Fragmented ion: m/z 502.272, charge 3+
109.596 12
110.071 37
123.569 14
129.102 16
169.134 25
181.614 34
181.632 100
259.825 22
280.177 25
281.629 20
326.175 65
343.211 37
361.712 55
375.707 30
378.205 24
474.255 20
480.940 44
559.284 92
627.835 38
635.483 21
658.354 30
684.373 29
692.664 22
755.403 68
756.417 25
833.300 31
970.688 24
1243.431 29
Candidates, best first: {"HLRPM(ox)VPVSEAPR": "high, 99%"}
Modifications: oxidation on M5 | Elemental formula: C65H109N21O18S | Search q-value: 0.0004 | Cleavage: one end was not made by the enzyme | Order taken from the database: R3-M5, S9-E10, A11-R13
Ion assignments:
  110.071 imm(H)
  326.175 b5^2+
  343.211 y3
  375.707 b6^2+
  378.205 y7^2+
  480.940 parent-CH4SO^3+
  559.284 y5
  627.835 y11^2+
  658.354 y6
  684.373 y12^2+
  755.403 y7

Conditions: Sample origin: Arabidopsis thaliana. The digestion used trypsin. Mass spectrometer: Orbitrap Fusion. Fragmentation method: HCD.